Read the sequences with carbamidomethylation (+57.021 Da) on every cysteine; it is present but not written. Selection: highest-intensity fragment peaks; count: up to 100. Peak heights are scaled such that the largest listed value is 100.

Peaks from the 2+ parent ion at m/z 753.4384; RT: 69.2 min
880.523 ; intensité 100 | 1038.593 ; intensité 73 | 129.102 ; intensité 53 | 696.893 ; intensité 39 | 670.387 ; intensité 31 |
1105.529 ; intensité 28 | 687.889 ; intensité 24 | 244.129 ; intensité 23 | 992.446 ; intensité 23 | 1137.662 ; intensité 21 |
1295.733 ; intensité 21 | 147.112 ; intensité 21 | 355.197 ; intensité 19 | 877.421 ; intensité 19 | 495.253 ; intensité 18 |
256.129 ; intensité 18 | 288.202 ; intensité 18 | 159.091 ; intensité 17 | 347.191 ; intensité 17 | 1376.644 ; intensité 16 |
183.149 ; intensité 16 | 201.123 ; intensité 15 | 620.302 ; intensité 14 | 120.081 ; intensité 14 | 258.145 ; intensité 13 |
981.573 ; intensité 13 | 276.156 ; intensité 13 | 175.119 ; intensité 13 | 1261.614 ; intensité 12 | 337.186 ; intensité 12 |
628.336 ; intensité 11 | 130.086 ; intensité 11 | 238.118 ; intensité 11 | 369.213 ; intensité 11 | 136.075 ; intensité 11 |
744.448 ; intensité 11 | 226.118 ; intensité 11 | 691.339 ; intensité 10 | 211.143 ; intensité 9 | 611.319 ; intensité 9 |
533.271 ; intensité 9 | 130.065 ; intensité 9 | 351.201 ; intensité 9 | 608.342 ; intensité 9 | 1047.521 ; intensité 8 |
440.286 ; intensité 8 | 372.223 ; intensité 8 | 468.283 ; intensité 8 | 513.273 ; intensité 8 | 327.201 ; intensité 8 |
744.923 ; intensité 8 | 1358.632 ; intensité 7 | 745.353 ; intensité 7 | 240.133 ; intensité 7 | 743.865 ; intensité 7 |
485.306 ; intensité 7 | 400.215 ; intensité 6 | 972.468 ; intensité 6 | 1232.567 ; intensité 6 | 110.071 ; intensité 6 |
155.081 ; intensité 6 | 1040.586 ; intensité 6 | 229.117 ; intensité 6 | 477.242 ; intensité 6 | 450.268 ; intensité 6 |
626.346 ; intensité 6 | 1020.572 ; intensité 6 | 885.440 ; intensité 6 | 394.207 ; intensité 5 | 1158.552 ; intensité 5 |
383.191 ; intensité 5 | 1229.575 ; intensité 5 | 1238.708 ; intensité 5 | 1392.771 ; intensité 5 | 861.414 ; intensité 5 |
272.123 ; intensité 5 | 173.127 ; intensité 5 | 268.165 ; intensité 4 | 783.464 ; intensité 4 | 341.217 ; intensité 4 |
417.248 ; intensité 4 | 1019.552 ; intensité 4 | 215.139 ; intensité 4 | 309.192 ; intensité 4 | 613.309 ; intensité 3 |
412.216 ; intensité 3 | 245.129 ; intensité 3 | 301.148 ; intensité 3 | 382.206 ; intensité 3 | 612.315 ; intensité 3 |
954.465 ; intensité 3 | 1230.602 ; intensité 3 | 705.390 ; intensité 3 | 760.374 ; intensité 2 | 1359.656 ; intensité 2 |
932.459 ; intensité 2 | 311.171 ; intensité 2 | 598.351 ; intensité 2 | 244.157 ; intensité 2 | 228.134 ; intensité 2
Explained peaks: 175.12 is y(1), 288.20 is y(2), 417.25 is y(3), 670.39 is y(6), 783.46 is y(7), 880.52 is y(8), 981.57 is y(9), 1038.59 is y(10), 1137.66 is y(11), 1238.71 is y(12), 1295.73 is y(13), 1392.77 is y(14), 696.89 is y(14)++, 211.14 is b(2), 268.17 is b(3), 369.21 is b(4), 468.28 is b(5), 626.35 is b(7), 400.22 is y(3)-NH3, 1020.57 is y(10)-H2O, 687.89 is y(14)-H2O++, 351.20 is b(4)-H2O, 450.27 is b(5)-H2O, 608.34 is b(7)-H2O, 705.39 is b(8)-H2O, 183.15 is a(2), 341.22 is a(4), 440.29 is a(5), 598.35 is a(7), 744.92 is prec-NH3++, 155.08 is internal PG, 173.13 is internal TV-CO, 201.12 is internal TV, 229.12 is internal VE, 238.12 is internal PGT-H2O, 240.13 is internal GTV-H2O, 256.13 is internal PGT, 258.15 is internal GTV, 355.20 is internal PGTV, 383.19 is internal PGVE, 412.22 is internal PGTVG
Candidate peptides:
  IPGTVGTPLPGVEIR - 99%
Modifications: none
Elemental formula: C68H116N18O20
Error: +0.6 ppm
Explained intensity: 52%
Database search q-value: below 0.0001
Taxon: Nasonia vitripennis
Probably mixed in: KDGVIDWASWAEK/2 at m/z 752.88, with 147.11 is y(1), 244.13 is b(2), 276.16 is y(2), 301.15 is b(3), 347.19 is y(3), 533.27 is y(4), 620.30 is y(5), 691.34 is y(6), 877.42 is y(7), 885.44 is b(8), 992.45 is y(8), 1105.53 is y(9), 1158.55 is b(10), 1261.61 is y(11), 1358.63 is b(12), 1376.64 is y(12)

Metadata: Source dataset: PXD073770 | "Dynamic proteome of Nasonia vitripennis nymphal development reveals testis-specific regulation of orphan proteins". This sample is of Nasonia vitripennis origin. Enzyme used for proteolysis: trypsin. MS used: Q Exactive HF.